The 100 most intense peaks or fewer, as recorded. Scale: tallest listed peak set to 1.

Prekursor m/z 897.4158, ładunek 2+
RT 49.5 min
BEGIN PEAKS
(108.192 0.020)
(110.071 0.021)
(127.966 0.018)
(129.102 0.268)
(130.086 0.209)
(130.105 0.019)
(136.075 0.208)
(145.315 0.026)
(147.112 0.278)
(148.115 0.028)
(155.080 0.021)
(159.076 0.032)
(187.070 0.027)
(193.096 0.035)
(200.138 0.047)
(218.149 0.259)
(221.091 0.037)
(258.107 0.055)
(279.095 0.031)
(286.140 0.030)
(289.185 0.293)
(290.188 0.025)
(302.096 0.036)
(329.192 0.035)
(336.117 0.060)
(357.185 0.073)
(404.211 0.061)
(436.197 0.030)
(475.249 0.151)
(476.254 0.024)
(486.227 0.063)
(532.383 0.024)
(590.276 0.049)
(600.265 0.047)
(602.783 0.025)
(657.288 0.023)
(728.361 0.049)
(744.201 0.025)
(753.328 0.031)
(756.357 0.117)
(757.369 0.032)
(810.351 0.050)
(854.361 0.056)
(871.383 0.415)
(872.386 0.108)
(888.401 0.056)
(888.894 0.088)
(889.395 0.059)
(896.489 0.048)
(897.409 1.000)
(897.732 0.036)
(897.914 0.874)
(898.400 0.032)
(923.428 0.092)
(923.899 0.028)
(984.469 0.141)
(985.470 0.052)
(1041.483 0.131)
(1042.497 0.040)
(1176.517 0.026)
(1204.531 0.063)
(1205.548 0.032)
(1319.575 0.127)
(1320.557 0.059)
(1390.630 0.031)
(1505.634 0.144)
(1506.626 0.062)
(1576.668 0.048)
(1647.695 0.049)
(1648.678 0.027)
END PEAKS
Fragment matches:
147.112: y1
218.149: y2
289.185: y3
404.211: y4
475.249: y5
590.276: y6
753.328: y7
810.351: y8
923.428: y9
357.185: b3
486.227: b4
600.265: b5
657.288: b6
756.357: b7
871.383: b8
436.197: b8(2+)
984.469: b9
1041.483: b10
1204.531: b11
602.783: b11(2+)
1319.575: b12
1390.630: b13
1505.634: b14
1576.668: b15
1647.695: b16
129.102: y1-H2O
130.086: y1-NH3
200.138: y2-H2O
854.361: b8-NH3
329.192: a3
728.361: a7
888.401: parent-H2O(2+)
888.894: parent-NH3(2+)
897.409: parent(2+)
159.076: DA-CO internal
187.070: DA internal
193.096: GY-CO internal
221.091: GY internal
258.107: ADA internal
279.095: YD internal
286.140: DLG internal
302.096: DAD internal
336.117: GYD internal
136.075: imm Y
130.105: y1-H2O isotope
148.115: y1 isotope
290.188: y3 isotope
476.254: y5 isotope
872.386: b8 isotope
889.395: parent-NH3(2+) isotope
897.914: parent(2+) isotope
985.470: b9 isotope
1506.626: b14 isotope
Peptide call: RAEENGVDLGYDADAAK
Match probability: 99%
Error: -3.2 ppm | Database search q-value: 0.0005 | Precursor neutral mass: 1792.817 Da

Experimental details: The digest was prepared with trypsin. MS instrument: Q Exactive | fragmentation: HCD.